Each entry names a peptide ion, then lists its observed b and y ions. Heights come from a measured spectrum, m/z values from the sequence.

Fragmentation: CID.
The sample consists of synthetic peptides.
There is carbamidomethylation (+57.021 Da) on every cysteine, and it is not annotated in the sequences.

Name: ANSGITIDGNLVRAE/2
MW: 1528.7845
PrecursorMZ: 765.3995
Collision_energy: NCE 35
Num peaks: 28
273.119 1 b3
330.141 2 b4
375.199 47 y3
443.225 12 b5
474.267 26 y4
544.273 7 b6
587.351 11 y5
600.833 2 y11++
629.344 5 y12++
656.354 37 b13++
657.357 14 b7
672.859 16 y13++
691.873 26 b14++
701.394 7 y6
729.881 2 y14++
758.416 20 y7
772.384 2 b8
829.405 1 b9
873.442 100 y8
943.448 3 b10
986.527 32 y9
1056.532 12 b11
1087.574 87 y10
1155.600 21 b12
1200.658 4 y11
1257.680 7 y12
1311.702 5 b13
1344.712 3 y13

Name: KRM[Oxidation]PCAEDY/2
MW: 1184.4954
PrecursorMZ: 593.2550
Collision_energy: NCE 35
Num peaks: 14
182.081 1 y1
285.203 2 b2
297.108 5 y2
380.683 2 b6++
426.151 1 y3
432.239 4 b3
445.205 17 b7++
497.188 1 y4
502.718 100 b8++
754.271 7 y6
760.359 3 b6
889.402 3 b7
901.307 1 y7
1057.408 3 y8

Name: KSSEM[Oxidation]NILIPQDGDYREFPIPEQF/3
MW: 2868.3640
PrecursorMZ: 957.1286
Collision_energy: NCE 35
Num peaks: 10
520.240 20 y4
730.377 6 y6
877.445 1 y7
919.455 27 b8
975.965 2 y16++
996.970 3 b17++
1032.539 13 b9
1070.504 20 b18++
1175.573 100 b20++
1288.620 5 b22++

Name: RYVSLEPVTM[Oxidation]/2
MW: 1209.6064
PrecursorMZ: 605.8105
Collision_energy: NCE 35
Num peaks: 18
267.101 23 y2
320.172 2 b2
374.703 1 b6++
419.240 7 b3
423.229 1 b7++
463.222 93 y4
472.764 2 b8++
506.272 4 b4
523.287 7 b9++
592.265 12 y5
619.356 19 b5
705.349 2 y6
748.399 100 b6
792.381 7 y7
845.452 1 b7
891.449 1 y8
944.520 44 b8
1045.568 21 b9

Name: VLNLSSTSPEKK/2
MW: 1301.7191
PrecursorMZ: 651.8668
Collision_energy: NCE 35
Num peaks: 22
213.160 8 b2
275.208 18 y2
327.203 32 b3
432.227 3 y8++
440.287 9 b4
488.769 4 y9++
501.303 25 y4
527.319 7 b5
545.791 46 y10++
578.814 2 b11++
588.335 17 y5
602.333 31 y11++
614.351 2 b6
689.383 16 y6
715.398 2 b7
776.415 39 y7
802.430 6 b8
863.447 100 y8
976.531 23 y9
1028.526 12 b10
1090.574 33 y10
1156.621 3 b11

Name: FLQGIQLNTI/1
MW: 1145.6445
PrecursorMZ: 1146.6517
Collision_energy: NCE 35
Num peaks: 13
389.218 2 b3
446.240 4 b4
460.277 1 y4
559.324 21 b5
588.335 20 y5
687.382 34 b6
701.419 3 y6
758.441 6 y7
800.466 63 b7
886.499 32 y8
914.509 54 b8
999.583 7 y9
1015.557 100 b9

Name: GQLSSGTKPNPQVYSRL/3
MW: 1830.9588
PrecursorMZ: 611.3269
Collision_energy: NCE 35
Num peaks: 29
186.087 9 b2
299.171 14 b3
375.235 2 y3
383.216 1 y6++
386.203 6 b4
431.743 21 y7++
473.235 5 b5
485.751 1 b10++
488.764 1 y8++
530.257 4 b6
534.278 2 b11++
537.291 9 y9++
538.298 24 y4
598.307 2 b12++
601.338 7 y10++
631.305 3 b7
637.367 8 y5
647.841 9 b13++
651.862 9 y11++
680.373 35 y12++
723.889 40 y13++
759.400 6 b8
765.425 1 y6
767.405 100 y14++
772.889 2 b15++
823.947 73 y15++
850.939 5 b16++
862.478 2 y7
970.495 6 b10

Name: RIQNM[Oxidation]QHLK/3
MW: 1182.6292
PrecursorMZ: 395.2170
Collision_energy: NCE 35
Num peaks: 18
135.600 13 b2++
147.113 33 y1
199.132 13 y3++
256.651 13 b4++
260.197 40 y2
263.161 13 y4++
270.192 33 b2
330.168 47 b5++
336.679 47 y5++
398.251 13 b3
462.727 93 b7++
512.294 60 b4
514.271 33 y8++
519.269 100 b8++
525.314 40 y4
659.329 7 b5
672.350 13 y5
787.388 13 b6

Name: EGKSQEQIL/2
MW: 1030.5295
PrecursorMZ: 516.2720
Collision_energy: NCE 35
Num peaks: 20
187.071 4 b2
201.603 3 b4++
245.186 33 y2
315.166 9 b3
330.153 2 b6++
373.245 12 y3
394.183 10 b7++
402.198 2 b4
423.240 12 y7++
450.725 100 b8++
451.751 32 y8++
502.287 12 y4
530.257 4 b5
630.346 2 y5
659.299 6 b6
717.378 7 y6
787.358 27 b7
845.473 8 y7
900.442 12 b8
902.494 1 y8

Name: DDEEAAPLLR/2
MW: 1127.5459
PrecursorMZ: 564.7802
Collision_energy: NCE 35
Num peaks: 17
175.119 4 y1
231.061 5 b2
288.203 2 y2
360.104 12 b3
401.287 3 y3
449.753 10 y8++
489.146 62 b4
498.340 100 y4
507.267 2 y9++
569.377 15 y5
631.221 60 b6
640.414 48 y6
728.273 4 b7
769.457 19 y7
841.357 2 b8
898.499 3 y8
954.441 7 b9

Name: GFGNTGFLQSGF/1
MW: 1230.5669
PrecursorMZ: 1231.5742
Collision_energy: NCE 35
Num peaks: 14
438.198 16 y4
534.231 8 b6
551.282 37 y5
681.299 16 b7
698.351 47 y6
755.372 24 y7
794.383 74 b8
856.420 82 y8
922.442 66 b9
970.463 29 y9
1009.474 95 b10
1027.484 100 y10
1066.495 82 b11
1174.553 5 y11